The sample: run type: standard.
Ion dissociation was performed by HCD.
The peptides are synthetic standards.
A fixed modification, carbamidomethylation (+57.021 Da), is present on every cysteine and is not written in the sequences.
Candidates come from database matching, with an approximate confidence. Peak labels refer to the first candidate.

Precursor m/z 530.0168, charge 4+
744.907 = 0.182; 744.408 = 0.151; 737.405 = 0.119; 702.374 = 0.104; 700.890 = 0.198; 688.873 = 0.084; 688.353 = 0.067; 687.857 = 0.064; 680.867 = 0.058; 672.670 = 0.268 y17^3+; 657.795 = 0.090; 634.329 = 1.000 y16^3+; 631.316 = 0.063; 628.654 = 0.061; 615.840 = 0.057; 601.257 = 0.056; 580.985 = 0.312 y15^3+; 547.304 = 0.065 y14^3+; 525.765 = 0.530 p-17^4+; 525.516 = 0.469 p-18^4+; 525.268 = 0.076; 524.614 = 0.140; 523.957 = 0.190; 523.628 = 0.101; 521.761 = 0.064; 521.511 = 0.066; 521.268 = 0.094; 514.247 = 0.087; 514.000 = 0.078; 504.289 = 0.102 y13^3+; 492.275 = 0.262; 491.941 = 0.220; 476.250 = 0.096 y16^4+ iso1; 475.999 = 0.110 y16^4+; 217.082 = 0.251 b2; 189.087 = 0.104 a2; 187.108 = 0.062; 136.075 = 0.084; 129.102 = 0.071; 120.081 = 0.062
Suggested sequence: TDCTETHLQLACAKLISR
Confidence: 85%
Mods: only the fixed ones
Elemental formula: C87H149N27O30S2
Error: -1.1 ppm
Measured neutral mass: 2116.038 Da